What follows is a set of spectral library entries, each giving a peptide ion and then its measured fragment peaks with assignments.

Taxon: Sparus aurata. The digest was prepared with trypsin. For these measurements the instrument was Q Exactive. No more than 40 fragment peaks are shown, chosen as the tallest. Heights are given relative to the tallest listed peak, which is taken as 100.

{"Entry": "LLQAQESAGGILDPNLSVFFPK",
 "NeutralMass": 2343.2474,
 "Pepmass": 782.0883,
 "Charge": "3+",
 "Mz": [167.080, 184.107, 199.179, 200.101, 201.122, 212.101, 226.153, 227.174, 228.132, 229.117, 242.148, 244.164, 325.184, 327.127, 334.173, 355.231, 391.231, 394.206, 412.216, 426.268, 524.791, 538.298, 637.367, 658.351, 683.368, 724.397, 799.375, 805.418, 823.417, 837.481, 841.437, 920.444, 937.465, 938.461, 951.522, 955.476, 1048.575, 1068.561, 1163.601, 1276.687],
 "height": [10, 9, 22, 12, 10, 50, 12, 16, 10, 9, 12, 76, 24, 12, 10, 18, 29, 10, 16, 11, 40, 25, 15, 10, 12, 43, 12, 11, 9, 22, 9, 12, 12, 13, 21, 41, 100, 13, 40, 19],
 "annotation": ["", "internal PN-CO", "a2", "internal QA", "internal LS", "internal PN", "y2-H2O", "b2", "internal NL", "internal LD", "internal LQ", "y2", "internal PNL", "internal DPN", "internal SVF", "b3", "y3", "", "internal PNLS", "b4", "y9^2", "y4", "y5", "internal PNLSVF", "b6", "y6", "", "", "b8-H2O", "y7", "b8", "", "b10-H2O", "b10-H2O M+1", "y8", "b10", "y9", "b11", "y10", "y11"]}
Assignment confidence: 99%

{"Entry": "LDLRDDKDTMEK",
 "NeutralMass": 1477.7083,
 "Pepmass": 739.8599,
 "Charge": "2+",
 "Mz": [102.055, 104.053, 110.071, 129.102, 130.086, 136.075, 147.112, 171.076, 175.119, 201.123, 229.118, 240.133, 244.165, 258.144, 276.155, 282.900, 500.245, 508.242, 564.285, 613.328, 616.798, 625.803, 652.811, 666.803, 676.320, 690.335, 693.341, 708.346, 728.353, 730.856, 731.354, 734.388, 743.364, 751.361, 785.786, 906.977, 971.470, 1104.493, 1203.561, 1332.597],
 "height": [8, 9, 15, 36, 14, 6, 26, 8, 7, 8, 7, 7, 6, 26, 16, 7, 7, 22, 9, 7, 9, 100, 7, 10, 87, 7, 8, 12, 13, 16, 21, 7, 11, 7, 6, 7, 16, 9, 9, 7],
 "annotation": ["Imm-E", "Imm-M", "", "y1-H2O", "y1-NH3", "", "y1", "", "", "a2", "b2", "", "", "y2-H2O", "y2", "", "internal DLRD", "y4", "", "b5", "y10-H2O^2", "y10^2", "", "b11^2", "", "", "", "", "b6", "p-H2O^2", "p-H2O^2 M+1", "", "", "y6", "", "", "b8", "", "b10", "b11"]}
Assignment confidence: 99%